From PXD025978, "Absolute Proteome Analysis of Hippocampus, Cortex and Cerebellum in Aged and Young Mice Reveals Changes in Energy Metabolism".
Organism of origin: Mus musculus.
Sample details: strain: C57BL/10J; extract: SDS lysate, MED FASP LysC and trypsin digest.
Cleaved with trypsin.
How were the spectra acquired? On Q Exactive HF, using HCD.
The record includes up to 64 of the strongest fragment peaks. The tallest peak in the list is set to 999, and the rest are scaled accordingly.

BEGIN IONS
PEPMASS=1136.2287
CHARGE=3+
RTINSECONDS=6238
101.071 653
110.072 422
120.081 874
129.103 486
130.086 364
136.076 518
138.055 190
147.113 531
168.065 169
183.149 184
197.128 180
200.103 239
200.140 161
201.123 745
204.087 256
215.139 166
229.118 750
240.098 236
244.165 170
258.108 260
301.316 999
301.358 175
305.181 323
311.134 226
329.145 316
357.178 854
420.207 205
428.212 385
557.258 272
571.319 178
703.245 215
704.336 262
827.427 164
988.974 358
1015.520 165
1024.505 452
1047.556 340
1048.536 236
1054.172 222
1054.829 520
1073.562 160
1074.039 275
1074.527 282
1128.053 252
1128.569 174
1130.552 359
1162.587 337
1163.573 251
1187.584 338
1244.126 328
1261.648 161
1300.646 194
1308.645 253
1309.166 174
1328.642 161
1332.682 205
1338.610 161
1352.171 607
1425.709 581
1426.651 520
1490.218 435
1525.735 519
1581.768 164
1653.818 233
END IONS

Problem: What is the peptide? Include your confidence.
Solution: VEQAEFSELNLVAHADGTYAVDMQVLRN[Deamidated]GTK, 98%

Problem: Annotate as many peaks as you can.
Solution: 147.113 = y1, 305.181 = y3, 420.207 = y4, 1047.556 = y9, 1162.587 = y10, 1261.648 = y11, 1332.682 = y12, 1653.818 = y15, 827.427 = y15^2+, 988.974 = y18^2+, 1024.505 = y19^2+, 1074.039 = y20^2+, 1130.552 = y21^2+, 1187.584 = y22^2+, 1244.126 = y23^2+, 1308.645 = y24^2+, 1352.171 = y25^2+, 1425.709 = y26^2+, 1490.218 = y27^2+, 1525.735 = y28^2+, 229.118 = b2, 357.178 = b3, 428.212 = b4, 557.258 = b5, 704.336 = b6, 129.103 = y1-H2O, 130.086 = y1-NH3, 201.123 = a2, 200.103 = internal-QA, 240.098 = internal-EQ-H2O, 258.108 = internal-EQ, 311.134 = internal-EQA-H2O, 329.145 = internal-EQA, 101.071 = immonium Q, 110.072 = immonium H, 120.081 = immonium F, 136.076 = immonium Y

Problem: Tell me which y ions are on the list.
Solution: y1, y3, y4, y9, y10, y11, y12, y15, y18, y19, y20, y21, y22, y23, y24, y25, y26, y27 and y28.

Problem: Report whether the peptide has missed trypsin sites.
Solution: 1 altogether: after R27.

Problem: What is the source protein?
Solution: Synapsin-2 (Syn2, Q64332), residues 144 to 174.

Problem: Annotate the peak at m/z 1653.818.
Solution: Assignment for m/z 1653.818: y15, i.e. the last 15 residues (GTYAVDMQVLRNGTK), charge 1+.